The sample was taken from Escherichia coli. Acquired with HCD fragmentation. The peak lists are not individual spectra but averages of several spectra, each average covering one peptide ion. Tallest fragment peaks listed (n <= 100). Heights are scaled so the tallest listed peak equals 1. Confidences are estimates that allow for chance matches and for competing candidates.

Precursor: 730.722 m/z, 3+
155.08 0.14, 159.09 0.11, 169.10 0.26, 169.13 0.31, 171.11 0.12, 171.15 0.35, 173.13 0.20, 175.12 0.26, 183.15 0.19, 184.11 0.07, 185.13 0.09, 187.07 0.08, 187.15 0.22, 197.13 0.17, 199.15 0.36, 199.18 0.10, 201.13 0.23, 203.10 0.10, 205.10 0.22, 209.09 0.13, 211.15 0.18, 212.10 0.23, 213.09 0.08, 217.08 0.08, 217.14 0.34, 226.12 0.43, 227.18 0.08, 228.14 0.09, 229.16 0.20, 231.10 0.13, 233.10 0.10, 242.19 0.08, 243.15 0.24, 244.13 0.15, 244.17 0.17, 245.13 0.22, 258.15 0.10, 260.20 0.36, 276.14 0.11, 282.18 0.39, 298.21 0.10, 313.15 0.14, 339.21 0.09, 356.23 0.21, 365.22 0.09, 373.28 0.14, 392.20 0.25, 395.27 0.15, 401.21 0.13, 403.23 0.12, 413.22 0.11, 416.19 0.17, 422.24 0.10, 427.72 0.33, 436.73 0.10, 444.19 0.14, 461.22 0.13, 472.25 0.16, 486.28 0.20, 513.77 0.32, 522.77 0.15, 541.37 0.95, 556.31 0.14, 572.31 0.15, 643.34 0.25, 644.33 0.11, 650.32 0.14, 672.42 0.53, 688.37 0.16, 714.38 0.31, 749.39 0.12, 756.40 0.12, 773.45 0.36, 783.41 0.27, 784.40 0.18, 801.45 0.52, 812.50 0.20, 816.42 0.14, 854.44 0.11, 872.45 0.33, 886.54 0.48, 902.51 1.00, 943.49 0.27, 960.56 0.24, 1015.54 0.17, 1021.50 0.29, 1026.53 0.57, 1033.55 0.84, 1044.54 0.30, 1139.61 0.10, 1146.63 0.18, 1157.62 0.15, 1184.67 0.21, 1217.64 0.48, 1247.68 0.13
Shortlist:
  NKITDAASAATLMTEMPAIIK, probability 0.99
Calculated mass: 2189.1436 Da | Bond coverage: 14 of 20
Labelled peaks: 260.20 y2 | 373.28 y3 | 187.15 y3^2+ | 541.37 y5 | 672.42 y6 | 902.51 y8 | 1033.55 y9 | 1146.63 y10 | 1247.68 y11 | 243.15 b2 | 356.23 b3 | 572.31 b5 | 714.38 b7 | 401.21 b8^2+ | 872.45 b9 | 436.73 b9^2+ | 943.49 b10 | 472.25 b10^2+ | 1044.54 b11 | 522.77 b11^2+ | 1157.62 b12 | 242.19 y2-H2O | 1015.54 y9-H2O | 226.12 b2-NH3 | 339.21 b3-NH3 | 783.41 b8-H2O | 392.20 b8-H2O^2+ | 854.44 b9-H2O | 427.72 b9-H2O^2+ | 1026.53 b11-H2O | 513.77 b11-H2O^2+ | 1139.61 b12-H2O | 169.10 int. PA | 185.13 int. AI | 187.07 int. DA | 199.18 int. II-CO | 203.10 int. TE-CO | 205.10 int. MT-CO | 213.09 int. TE-H2O | 217.08 int. TD | 217.14 int. LM-CO | 227.18 int. II | 231.10 int. TE | 233.10 int. MT | 244.13 int. AAT | 245.13 int. LM | 282.18 int. PAI | 298.21 int. AII | 395.27 int. PAII | 413.22 int. MPAI | 784.40 b8-H2O M+1